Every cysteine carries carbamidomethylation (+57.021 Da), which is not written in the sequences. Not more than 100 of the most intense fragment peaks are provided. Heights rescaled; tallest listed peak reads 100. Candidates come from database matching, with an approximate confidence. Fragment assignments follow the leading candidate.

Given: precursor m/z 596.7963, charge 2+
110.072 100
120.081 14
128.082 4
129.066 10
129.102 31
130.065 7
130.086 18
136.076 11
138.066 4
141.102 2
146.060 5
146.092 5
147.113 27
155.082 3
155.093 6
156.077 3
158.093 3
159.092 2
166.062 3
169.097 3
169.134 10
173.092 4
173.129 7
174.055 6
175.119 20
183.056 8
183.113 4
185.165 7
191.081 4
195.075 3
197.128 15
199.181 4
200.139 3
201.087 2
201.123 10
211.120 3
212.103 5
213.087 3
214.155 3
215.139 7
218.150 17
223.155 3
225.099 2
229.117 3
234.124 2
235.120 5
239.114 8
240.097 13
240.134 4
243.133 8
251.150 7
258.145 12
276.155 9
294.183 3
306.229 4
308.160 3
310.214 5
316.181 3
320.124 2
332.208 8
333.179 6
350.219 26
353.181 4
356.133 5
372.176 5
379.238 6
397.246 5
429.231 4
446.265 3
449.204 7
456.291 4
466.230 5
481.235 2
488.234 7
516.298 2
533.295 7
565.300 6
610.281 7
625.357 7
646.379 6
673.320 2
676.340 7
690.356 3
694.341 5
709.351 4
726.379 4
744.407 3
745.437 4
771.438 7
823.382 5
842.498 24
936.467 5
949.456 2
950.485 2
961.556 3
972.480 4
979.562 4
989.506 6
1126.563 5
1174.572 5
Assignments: 147.113 y1 +K; 276.155 y2 +E; 466.230 y3 +W(kyn); 565.300 y4 +V; 694.341 y5 +E; 823.382 y6 +E; 936.467 y7 +L; 129.102 y1-H2O; 130.086 y1-NH3; 258.145 y2-H2O; 449.204 y3-NH3; 239.114 b2-H2O; 240.097 b2-NH3; 353.181 b3-NH3; 481.235 b4-H2O; 610.281 b5-H2O; 709.351 b6-H2O; 372.176 int LEE; 159.092 imm W
Putative peptide: QQLEEVW(kyn)EK
Certainty: 90%
Alternatives: none close
Modified residues: oxidation to kynurenine on W7 | Chemical formula: C52H81N13O19 | Calculated monoisotopic mass: 1191.5772 Da | Precursor mass error: +0.7 ppm | Matched intensity: 24% | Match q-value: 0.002

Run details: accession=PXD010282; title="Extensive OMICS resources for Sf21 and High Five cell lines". The study's record names Spodoptera frugiperda and Trichoplusia ni. Sample details: strain: Sf21; material: cells; extract: tryptic peptides, high pH reversed-phase prefractionated; method: MaxQuant Andromeda peak list, HCD FTMS. enzyme=trypsin. Fragments with a clear isotope pattern were recalculated as singly charged ions.